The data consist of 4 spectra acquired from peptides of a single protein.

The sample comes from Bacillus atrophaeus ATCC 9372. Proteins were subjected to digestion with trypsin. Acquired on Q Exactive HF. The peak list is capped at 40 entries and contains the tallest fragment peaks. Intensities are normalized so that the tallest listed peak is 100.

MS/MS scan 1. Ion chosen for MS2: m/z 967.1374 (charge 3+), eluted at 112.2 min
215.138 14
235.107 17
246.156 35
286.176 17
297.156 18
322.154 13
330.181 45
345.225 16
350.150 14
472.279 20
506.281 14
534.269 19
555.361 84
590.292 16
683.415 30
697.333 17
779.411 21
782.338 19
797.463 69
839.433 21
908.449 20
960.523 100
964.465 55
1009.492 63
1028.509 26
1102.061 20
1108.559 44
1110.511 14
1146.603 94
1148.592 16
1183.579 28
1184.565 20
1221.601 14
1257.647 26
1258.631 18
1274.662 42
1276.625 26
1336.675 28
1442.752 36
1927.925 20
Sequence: FSLWYFKPGGNC(cam)PAQWYNQPLVAR [strong]
Assigned peaks: 235.107 b2 | 246.156 y2 | 297.156 int. PAQ | 322.154 int. WY-28 | 330.181 b3-18 | 345.225 y3 | 350.150 int. WY | 534.269 b4 | 555.361 y5 | 683.415 y6 | 697.333 b5 | 797.463 y7 | 960.523 y8 | 964.465 y17(2+) | 1028.509 y18(2+) | 1108.559 b9-18 | 1146.603 y9 | 1183.579 b10 | 1257.647 y10-17 | 1274.662 y10 | 1276.625 y21(2+) | 1442.752 y12 | 1927.925 y17

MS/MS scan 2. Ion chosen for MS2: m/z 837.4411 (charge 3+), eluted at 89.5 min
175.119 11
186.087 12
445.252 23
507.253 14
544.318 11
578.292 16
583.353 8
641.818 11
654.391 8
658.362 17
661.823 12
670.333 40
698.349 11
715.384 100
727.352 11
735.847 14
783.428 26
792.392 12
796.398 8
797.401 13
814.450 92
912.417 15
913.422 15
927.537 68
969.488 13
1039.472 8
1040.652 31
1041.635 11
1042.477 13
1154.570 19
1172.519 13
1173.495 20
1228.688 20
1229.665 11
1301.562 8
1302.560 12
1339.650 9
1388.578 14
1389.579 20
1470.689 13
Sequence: LLRAEAEGEGQQGMLLVGNVGVNR [very strong]
Assigned peaks: 175.119 y1 | 186.087 int. GQ | 445.252 y4 | 544.318 y5 | 583.353 b5 | 641.818 b12(2+) | 654.391 b6 | 658.362 y6 | 661.823 b13-17(2+) | 670.333 b13(2+) | 698.349 y7-17 | 715.384 y7 | 727.352 b14-17(2+) | 735.847 b14(2+) | 783.428 b7 | 792.392 b15(2+) | 814.450 y8 | 927.537 y9 | 969.488 b9 | 1154.570 b11 | 1228.688 y12 | 1339.650 b13 | 1470.689 b14

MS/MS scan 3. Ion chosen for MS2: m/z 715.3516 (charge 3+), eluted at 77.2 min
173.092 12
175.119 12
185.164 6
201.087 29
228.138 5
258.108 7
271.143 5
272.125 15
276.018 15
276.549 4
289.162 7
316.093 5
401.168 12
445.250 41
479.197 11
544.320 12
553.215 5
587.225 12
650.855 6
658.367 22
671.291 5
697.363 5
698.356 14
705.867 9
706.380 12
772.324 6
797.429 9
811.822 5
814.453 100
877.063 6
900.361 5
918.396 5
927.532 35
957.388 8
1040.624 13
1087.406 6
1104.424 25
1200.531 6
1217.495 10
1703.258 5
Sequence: AEAEGEGQQGM(ox)LLVGNVGVNR [very strong]
Assigned peaks: 173.092 a2 | 175.119 y1 | 201.087 b2 | 258.108 int. AEG | 272.125 b3 | 289.162 y2 | 401.168 b4 | 445.250 y4 | 544.320 y5 | 587.225 b6 | 658.367 y6 | 698.356 y7-17 | 772.324 b8 | 797.429 y8-17 | 814.453 y8 | 900.361 b9 | 927.532 y9 | 957.388 b10 | 1040.624 y10 | 1087.406 b11-17 | 1104.424 b11 | 1217.495 b12

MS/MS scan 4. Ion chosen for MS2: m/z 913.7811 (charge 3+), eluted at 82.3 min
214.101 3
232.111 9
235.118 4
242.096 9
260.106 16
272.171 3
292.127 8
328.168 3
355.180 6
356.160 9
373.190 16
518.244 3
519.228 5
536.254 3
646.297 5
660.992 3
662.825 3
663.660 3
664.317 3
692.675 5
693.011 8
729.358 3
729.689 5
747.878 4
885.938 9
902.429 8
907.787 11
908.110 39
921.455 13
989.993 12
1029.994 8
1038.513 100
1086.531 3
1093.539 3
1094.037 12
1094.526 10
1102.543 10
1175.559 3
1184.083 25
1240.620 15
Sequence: QMIYQPHAFEAVTHGYFYQRPR [very strong]
Assigned peaks: 232.111 a2 | 235.118 int. PH | 242.096 b2-18 | 260.106 b2 | 272.171 y2 | 292.127 int. YQ | 355.180 b3-18 | 356.160 b3-17 | 373.190 b3 | 518.244 b4-18 | 519.228 b4-17 | 536.254 b4 | 646.297 b5-18 | 662.825 y10(2+) | 664.317 b5 | 747.878 y12(2+) | 885.938 y14(2+) | 907.787 prec-18(3+) | 908.110 prec-17(3+) | 921.455 y15(2+) | 989.993 y16(2+) | 1029.994 y17-17(2+) | 1038.513 y17(2+) | 1086.531 y8 | 1093.539 y18-18(2+) | 1094.037 y18-17(2+) | 1102.543 y18(2+) | 1175.559 y19-17(2+) | 1184.083 y19(2+) | 1240.620 y20(2+)

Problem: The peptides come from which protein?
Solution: Cell wall hydrolase (BATR1942_19960, A0ABM5M444).

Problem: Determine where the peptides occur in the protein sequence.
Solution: LLRAEAEGEGQQGMLLVGNVGVNR (17-40), AEAEGEGQQGMLLVGNVGVNR (20-40), QMIYQPHAFEAVTHGYFYQRPR (56-77), FSLWYFKPGGNCPAQWYNQPLVAR (98-121).

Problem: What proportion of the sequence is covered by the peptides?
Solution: 49% of the protein: 70 of 142 residues.